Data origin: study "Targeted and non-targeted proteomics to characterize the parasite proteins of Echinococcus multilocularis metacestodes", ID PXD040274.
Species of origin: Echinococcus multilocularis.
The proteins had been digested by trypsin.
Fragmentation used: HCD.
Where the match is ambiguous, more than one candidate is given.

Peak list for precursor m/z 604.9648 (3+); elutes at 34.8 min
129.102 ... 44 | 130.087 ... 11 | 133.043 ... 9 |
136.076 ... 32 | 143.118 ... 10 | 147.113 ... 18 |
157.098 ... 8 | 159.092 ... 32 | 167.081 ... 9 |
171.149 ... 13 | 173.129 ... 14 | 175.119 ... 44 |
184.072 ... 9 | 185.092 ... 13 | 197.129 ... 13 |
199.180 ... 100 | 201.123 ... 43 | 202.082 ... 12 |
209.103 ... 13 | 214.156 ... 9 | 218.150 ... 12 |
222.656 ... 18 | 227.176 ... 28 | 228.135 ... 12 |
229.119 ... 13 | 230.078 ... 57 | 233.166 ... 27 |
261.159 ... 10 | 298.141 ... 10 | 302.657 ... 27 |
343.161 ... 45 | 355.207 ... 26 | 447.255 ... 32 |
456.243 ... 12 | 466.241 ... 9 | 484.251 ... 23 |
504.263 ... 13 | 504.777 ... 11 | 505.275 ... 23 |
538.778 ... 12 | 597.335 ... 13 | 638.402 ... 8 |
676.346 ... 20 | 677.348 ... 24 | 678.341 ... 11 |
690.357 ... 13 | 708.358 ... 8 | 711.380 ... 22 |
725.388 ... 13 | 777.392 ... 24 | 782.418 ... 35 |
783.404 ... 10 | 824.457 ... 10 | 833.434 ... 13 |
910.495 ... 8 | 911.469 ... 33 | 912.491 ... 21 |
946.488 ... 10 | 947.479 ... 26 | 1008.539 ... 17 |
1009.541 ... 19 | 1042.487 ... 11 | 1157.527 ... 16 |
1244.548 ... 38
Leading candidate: LLNDISDMEANIEHAK
Match probability: 99%
Competing matches: none close
PTMs: none
Formula: C76H125N21O28S
Monoisotopic mass: 1811.8724 Da
Mass error: +0.1 ppm
Backbone bonds with an ion: 13 of 15
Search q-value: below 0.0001
Protein: DnaJ Hsp40 subfamily C member (EmuJ_000121600, A0A087VYZ2)
Taxon: Echinococcus multilocularis
Measured neutral mass: 1811.873 Da
Assigned peaks: 129.102: y1-18, 130.087: y1-17, 147.113: y1, 199.180: a2, 201.123: y2-17, 218.150: y2, 227.176: b2, 343.161: int. LND, 355.207: y3, 456.243: b4, 466.241: y4-18, 484.251: y4, 597.335: y5, 711.380: y6, 782.418: y7, 911.469: y8, 1042.487: y9, 1157.527: y10, 1244.548: y11